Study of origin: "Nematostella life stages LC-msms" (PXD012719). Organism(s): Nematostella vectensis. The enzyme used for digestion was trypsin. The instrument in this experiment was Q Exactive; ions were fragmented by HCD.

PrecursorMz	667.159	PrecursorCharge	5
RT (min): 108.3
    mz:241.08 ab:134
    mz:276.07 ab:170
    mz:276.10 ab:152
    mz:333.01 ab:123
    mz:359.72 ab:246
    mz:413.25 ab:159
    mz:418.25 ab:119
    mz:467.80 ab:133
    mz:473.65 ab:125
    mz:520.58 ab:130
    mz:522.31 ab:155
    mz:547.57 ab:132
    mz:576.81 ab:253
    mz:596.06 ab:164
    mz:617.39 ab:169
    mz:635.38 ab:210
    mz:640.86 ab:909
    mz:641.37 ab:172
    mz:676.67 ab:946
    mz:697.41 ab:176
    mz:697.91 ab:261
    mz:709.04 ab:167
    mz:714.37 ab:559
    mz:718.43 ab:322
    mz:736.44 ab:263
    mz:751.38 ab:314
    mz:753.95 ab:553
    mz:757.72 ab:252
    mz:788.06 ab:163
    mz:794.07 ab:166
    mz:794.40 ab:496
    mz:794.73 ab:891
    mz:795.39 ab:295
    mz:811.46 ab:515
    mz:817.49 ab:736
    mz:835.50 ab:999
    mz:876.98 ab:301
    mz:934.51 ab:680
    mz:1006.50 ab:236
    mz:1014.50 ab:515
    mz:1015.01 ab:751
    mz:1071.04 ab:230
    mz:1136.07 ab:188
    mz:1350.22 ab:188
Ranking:
1) VTLAHLTVVQELC[Carbamidomethyl]DMDLLKTPEHFPIRR (confidence 0.99)
Monoisotopic mass: 3330.7581 Da; Explained intensity: 70%; Bond coverage: 15 of 27; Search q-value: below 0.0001
Peak identities:
y6^2 413.25
y9^2 576.81
y10^2 640.86
y11^2 697.41
y12^2 753.95
y13^2 811.46
y14^2 876.98
y15^2 934.51
y16^2 1014.50
y16^3 676.67
y17^2 1071.04
y17^3 714.37
b5 522.31
b6 635.38
b7 736.44
b8 835.50
b8^2 418.25
b9^2 467.80
b6-18 617.39
b7-18 718.43
b7-18^2 359.72
b8-18 817.49
int. C[Carbamidomethyl]D 276.07
y11^2 iso1 697.91
y16^2 iso1 1015.01